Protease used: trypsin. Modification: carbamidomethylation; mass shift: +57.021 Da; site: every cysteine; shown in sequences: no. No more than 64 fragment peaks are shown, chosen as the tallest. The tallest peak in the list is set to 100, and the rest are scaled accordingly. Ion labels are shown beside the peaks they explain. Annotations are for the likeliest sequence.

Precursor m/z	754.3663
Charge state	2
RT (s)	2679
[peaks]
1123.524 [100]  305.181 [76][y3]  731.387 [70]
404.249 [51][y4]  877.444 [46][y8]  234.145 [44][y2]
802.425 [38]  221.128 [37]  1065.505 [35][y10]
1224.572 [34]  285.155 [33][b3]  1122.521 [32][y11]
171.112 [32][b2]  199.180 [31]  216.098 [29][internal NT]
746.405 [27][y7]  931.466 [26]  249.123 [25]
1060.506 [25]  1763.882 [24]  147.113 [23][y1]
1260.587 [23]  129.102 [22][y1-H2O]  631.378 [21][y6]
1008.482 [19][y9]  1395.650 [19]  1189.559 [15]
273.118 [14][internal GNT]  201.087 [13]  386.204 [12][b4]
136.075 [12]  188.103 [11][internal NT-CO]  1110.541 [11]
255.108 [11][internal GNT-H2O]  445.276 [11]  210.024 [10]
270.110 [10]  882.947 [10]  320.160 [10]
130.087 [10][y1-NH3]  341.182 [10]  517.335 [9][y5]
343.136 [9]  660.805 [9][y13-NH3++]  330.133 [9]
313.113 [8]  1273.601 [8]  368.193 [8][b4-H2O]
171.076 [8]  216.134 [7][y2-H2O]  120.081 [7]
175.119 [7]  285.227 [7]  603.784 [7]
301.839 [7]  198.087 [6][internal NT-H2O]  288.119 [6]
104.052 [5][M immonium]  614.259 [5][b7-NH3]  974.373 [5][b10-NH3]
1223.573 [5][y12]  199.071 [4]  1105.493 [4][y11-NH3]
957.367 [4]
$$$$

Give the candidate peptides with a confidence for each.
IGNTGGMMDNIVASK
Est. probability: 0.99
Probably mixed in: TFAEEEAPSGMLAR [z=2] - y1 (175.119), b2 (249.123), b3 (320.160), y7 (731.387), y8 (802.425), y9 (931.466), y10 (1060.506), y12 (1260.587)